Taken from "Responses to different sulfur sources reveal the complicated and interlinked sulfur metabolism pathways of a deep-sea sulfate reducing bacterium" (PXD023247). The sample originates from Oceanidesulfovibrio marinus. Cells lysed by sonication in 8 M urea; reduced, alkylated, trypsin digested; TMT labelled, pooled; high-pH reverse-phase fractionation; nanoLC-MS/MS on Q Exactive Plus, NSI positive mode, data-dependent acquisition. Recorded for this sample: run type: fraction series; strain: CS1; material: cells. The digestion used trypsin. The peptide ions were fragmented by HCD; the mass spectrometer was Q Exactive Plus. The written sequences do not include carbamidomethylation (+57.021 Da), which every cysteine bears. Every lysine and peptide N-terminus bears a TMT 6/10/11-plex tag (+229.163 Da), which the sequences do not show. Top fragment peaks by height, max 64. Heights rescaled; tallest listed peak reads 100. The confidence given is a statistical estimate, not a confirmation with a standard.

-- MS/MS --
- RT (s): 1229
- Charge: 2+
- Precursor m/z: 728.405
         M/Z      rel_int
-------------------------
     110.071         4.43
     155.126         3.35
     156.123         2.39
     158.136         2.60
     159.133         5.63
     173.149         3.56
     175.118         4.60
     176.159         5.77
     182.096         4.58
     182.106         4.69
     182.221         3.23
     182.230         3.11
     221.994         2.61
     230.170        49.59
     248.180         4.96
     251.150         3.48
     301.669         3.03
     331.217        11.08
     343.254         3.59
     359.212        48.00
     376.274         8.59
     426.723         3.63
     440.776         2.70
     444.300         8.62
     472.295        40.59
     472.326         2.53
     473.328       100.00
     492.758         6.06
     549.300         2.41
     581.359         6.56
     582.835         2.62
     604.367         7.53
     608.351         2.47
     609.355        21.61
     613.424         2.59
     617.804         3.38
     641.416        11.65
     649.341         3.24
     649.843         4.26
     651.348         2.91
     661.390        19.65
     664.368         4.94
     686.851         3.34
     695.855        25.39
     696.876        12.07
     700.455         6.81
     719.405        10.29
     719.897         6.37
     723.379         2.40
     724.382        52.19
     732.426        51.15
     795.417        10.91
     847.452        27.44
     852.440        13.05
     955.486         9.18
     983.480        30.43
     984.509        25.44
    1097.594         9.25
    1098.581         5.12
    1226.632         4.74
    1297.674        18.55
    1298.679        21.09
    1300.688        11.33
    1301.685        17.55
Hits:
1. ELHDAGMPK (prob. 0.99)
Modifications: only the fixed ones; Formula: C58[13C]8H108N14[15N]2O18S; Monoisotopic mass: 1454.7957 Da; Explained intensity: 70%; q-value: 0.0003; Protein: Pre-heme d1 synthase (ahbC, A0A6P1ZKS9); Measured neutral mass: 1454.795 Da
Assignments:
* 110.07 = immonium H
* 230.17 = whole tag
* 251.15 = internal-LH
* 331.22 = a(1)
* 359.21 = b(1)
* 376.27 = y(1)
* 426.72 = b(6) 2+
* 444.30 = a(2)
* 472.30 = b(2)
* 473.33 = y(2)
* 492.76 = y(7) 2+
* 549.30 = y(8) 2+
* 581.36 = a(3)
* 604.37 = y(3)
* 609.36 = b(3)
* 661.39 = y(4)
* 724.38 = b(4)
* 732.43 = y(5)
* 795.42 = b(5)
* 847.45 = y(6)
* 852.44 = b(6)
* 955.49 = a(7)
* 983.48 = b(7)
* 984.51 = y(7)
* 1097.59 = y(8)